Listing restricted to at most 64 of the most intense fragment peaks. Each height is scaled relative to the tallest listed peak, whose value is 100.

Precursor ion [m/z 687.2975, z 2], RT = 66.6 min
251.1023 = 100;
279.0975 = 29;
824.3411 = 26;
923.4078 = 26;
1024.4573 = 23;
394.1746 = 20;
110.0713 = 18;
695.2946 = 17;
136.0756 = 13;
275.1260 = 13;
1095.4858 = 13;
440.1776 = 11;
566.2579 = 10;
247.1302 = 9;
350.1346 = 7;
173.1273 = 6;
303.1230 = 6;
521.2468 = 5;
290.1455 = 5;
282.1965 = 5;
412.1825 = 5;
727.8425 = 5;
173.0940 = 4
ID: DYATVEEFERD
Confidence: 99%
Competing matches: none found
PTMs: none | Mass error: +1.6 ppm | Explained intensity: 71% | Cleavages seen: 7 of 10
Peak identities:
y2: 290.15
y4: 566.26
y5: 695.29
y6: 824.34
y7: 923.41
y8: 1024.46
y9: 1095.49
b2: 279.10
b3: 350.13
a2: 251.10
Imm-Y: 136.08

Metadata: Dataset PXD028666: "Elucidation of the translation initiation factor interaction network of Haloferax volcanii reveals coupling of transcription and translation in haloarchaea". Derived from Haloferax volcanii. The sample: material: cytoplasmic extract, nickel affinity eluate; extract: His6-tag co-affinity isolation, tryptic digest. The digest was prepared with trypsin. Peptides were fragmented with HCD and the spectra were recorded on LTQ Orbitrap Velos.